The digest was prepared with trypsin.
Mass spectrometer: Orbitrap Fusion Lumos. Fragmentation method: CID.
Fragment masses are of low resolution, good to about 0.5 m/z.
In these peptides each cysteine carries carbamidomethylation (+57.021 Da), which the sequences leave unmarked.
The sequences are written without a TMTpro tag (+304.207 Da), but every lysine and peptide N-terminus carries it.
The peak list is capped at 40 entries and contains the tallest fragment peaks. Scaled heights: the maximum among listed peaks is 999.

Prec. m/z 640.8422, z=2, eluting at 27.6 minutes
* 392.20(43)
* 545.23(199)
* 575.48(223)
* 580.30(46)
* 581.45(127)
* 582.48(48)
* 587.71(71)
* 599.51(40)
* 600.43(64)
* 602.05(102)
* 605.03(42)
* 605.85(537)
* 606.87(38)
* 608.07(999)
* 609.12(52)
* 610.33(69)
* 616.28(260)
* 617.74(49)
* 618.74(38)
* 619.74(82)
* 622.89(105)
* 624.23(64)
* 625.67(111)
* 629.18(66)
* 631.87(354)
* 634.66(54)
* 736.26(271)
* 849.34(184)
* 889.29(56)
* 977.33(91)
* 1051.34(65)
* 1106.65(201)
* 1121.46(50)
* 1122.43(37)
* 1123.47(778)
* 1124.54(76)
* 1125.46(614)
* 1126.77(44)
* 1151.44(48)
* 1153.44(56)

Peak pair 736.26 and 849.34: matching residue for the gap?
Gap 113.08: leucine or isoleucine (L/I), residue mass 113.08.

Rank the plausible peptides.
SSQEIQER (confidence 98%)

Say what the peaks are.
y4 = 545.23, y7 +SQE = 889.29, b1 +S = 392.20, b4 +SQE = 736.26, b5 +I = 849.34, b6 +Q = 977.33, b7 +E = 1106.65, p-H2O++ = 631.87

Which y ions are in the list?
y4 and y7.